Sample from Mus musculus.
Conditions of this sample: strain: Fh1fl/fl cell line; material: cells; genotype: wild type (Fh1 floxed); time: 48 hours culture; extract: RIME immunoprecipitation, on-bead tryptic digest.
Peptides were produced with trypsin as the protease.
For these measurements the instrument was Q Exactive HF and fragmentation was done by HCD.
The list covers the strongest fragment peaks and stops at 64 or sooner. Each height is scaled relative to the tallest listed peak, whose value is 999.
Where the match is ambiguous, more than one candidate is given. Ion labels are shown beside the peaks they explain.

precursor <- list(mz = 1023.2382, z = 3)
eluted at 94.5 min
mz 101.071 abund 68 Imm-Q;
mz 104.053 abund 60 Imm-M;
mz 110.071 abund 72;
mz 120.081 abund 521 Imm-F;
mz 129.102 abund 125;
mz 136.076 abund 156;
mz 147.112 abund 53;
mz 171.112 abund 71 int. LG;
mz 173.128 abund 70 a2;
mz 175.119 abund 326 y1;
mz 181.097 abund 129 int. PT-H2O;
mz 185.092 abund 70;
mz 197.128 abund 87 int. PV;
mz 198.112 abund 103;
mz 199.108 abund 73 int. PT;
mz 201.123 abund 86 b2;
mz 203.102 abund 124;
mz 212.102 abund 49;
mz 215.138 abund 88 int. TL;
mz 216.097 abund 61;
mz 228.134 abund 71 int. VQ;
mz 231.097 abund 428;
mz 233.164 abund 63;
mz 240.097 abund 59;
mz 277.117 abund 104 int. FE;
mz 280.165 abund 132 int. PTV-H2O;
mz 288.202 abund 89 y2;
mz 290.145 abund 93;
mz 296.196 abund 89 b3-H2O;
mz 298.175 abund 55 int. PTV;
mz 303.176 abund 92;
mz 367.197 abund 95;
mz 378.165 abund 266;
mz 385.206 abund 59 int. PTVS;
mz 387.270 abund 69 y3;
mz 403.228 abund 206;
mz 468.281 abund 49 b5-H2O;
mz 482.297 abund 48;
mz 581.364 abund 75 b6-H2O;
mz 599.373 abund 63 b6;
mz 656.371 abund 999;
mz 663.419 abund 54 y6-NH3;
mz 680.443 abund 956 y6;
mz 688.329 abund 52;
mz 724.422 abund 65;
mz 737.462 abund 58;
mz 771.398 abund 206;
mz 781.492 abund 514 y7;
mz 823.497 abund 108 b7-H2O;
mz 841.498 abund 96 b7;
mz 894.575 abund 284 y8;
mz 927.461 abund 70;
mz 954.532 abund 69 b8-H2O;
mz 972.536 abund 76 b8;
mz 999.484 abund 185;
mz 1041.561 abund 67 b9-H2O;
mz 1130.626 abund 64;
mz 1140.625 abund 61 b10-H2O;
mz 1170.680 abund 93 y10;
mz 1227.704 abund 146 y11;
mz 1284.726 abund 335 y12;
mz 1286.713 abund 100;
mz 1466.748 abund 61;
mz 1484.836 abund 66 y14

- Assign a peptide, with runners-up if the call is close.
  VTLATLK(glut)MSVQPTVSLGGFEITPPVVLR, 90%

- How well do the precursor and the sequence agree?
  From the calculated m/z, 1023.2419, an error of -3.6 ppm follows.

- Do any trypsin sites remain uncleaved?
  No missed sites.